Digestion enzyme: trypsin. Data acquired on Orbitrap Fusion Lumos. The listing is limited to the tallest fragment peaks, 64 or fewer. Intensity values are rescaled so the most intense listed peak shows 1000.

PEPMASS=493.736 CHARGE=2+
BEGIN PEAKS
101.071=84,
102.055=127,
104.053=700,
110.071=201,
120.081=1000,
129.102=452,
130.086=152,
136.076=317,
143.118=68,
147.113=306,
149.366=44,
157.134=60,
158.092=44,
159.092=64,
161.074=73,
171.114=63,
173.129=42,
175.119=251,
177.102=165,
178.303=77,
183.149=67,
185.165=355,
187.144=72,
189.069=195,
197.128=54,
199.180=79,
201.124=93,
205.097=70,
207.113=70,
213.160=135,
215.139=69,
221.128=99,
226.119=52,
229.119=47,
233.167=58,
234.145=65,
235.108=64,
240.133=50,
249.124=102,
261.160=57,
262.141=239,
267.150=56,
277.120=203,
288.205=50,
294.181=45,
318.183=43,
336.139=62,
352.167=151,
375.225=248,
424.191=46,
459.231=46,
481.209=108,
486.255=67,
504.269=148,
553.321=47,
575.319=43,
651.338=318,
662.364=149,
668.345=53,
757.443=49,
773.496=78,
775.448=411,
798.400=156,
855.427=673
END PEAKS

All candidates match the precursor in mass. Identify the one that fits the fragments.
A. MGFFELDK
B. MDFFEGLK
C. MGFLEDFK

Choice A, MGFFELDK. b and y ions matched: 9 for A, 2 for B and 7 for C.

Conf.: 99%
Marked peaks:
y1: 147.113
y2: 262.141
y3: 375.225
y4: 504.269
y5: 651.338
y6: 798.400
y7: 855.427
b2: 189.069
b3: 336.139
y1-H2O: 129.102
y1-NH3: 130.086
y4-H2O: 486.255
a2: 161.074
int. GF-CO: 177.102
int. LD-CO: 201.124
int. GF: 205.097
int. LD: 229.119
int. FE-CO: 249.124
int. FE: 277.120
int. GFF: 352.167
int. FFE: 424.191
int. GFFE: 481.209
imm. E: 102.055
imm. M: 104.053
imm. F: 120.081